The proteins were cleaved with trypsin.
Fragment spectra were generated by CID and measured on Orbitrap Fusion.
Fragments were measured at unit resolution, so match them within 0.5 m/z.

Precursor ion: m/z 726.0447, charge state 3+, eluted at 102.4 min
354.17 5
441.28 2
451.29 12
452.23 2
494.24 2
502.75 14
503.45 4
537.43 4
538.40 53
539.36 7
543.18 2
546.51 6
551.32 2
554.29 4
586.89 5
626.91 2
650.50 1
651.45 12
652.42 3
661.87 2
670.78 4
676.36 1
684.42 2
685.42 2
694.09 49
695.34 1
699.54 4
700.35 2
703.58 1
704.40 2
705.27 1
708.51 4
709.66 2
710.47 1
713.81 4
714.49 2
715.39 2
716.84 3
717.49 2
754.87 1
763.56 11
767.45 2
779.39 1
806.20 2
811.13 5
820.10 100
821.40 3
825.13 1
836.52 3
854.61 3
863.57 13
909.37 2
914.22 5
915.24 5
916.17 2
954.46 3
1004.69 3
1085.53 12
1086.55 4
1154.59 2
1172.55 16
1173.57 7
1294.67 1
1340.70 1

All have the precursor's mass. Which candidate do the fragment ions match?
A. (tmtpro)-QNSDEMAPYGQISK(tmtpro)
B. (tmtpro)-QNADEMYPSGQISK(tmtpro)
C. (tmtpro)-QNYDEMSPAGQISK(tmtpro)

C, (tmtpro)-QNYDEMSPAGQISK(tmtpro).

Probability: 99%
Labelled peaks:
  451.29 y1
  452.23 y1+i
  502.75 y7^2
  537.43 y8-18^2
  538.40 y2
  539.36 y2+i
  546.51 y8^2
  586.89 b7^2
  651.45 y3
  652.42 y3+i
  661.87 b9-18^2
  670.78 b9^2
  699.54 b10^2
  763.56 b11^2
  820.10 b12^2
  836.52 y5
  854.61 b13-18^2
  863.57 b13^2 or y13-18^2
  954.46 b5
  1004.69 y7
  1085.53 b6
  1086.55 b6+i
  1172.55 b7
  1173.57 b7+i